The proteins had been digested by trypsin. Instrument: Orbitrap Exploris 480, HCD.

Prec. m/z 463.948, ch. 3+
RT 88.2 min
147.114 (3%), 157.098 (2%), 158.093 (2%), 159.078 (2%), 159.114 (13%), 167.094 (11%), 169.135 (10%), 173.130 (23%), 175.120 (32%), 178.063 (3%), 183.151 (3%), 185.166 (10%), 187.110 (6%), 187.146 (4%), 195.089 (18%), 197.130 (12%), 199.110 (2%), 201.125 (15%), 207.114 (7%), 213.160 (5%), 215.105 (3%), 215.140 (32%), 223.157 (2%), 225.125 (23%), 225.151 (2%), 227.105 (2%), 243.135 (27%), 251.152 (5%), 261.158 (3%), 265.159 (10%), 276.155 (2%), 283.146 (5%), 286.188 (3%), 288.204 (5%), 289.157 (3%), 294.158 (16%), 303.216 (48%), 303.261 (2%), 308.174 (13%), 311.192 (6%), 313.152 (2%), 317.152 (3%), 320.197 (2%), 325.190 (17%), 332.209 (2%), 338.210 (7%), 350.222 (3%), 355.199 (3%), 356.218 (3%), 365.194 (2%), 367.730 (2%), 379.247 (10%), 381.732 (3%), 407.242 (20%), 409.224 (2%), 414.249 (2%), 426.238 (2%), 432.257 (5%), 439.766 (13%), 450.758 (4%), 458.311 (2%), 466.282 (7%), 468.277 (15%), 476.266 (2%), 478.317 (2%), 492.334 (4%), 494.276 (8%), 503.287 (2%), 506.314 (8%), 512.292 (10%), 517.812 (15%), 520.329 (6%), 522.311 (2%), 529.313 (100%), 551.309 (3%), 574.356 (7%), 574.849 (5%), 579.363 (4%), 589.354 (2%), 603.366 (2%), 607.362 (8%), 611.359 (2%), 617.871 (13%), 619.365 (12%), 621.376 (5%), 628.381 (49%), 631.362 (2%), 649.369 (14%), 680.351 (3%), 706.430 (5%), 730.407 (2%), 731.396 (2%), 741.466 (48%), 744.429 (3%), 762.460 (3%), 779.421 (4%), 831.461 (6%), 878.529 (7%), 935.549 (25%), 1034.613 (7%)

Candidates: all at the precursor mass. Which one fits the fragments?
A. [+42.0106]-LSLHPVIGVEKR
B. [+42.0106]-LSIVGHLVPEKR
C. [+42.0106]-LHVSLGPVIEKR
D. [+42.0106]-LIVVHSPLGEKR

Result: B, [+42.0106]-LSIVGHLVPEKR.

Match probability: 90%
Peak labels: 157.098 is VG internal; 158.093 is y1-17; 167.094 is GH-28 internal; 169.135 is VP-28 internal; 173.130 is SI-28 internal; 175.120 is y1; 185.166 is IV-28 internal; 195.089 is GH internal; 197.130 is VP internal; 199.110 is PE-28 internal; 201.125 is SI internal; 213.160 is IV internal; 215.140 is a2; 223.157 is HL-28 internal; 225.125 is b2-18; 227.105 is PE internal; 243.135 is b2; 251.152 is HL internal; 265.159 is y4^2; 286.188 is y2-17; 294.158 is VGH internal; 303.216 is y2; 308.174 is GHL internal; 325.190 is b6^2; 338.210 is b3-18; 350.222 is HLV internal; 355.199 is PEK internal; 356.218 is b3; 381.732 is b7^2; 407.242 is IVGH internal; 414.249 is y3-18; 432.257 is y3; 439.766 is y7^2; 468.277 is y8^2; 512.292 is y4-17; 517.812 is y9^2; 529.313 is y4; 574.356 is y10^2; 611.359 is y5-17; 617.871 is y11^2; 621.376 is a6; 628.381 is y5; 631.362 is b6-18; 649.369 is b6; 741.466 is y6; 762.460 is b7; 878.529 is y7; 935.549 is y8; 1034.613 is y9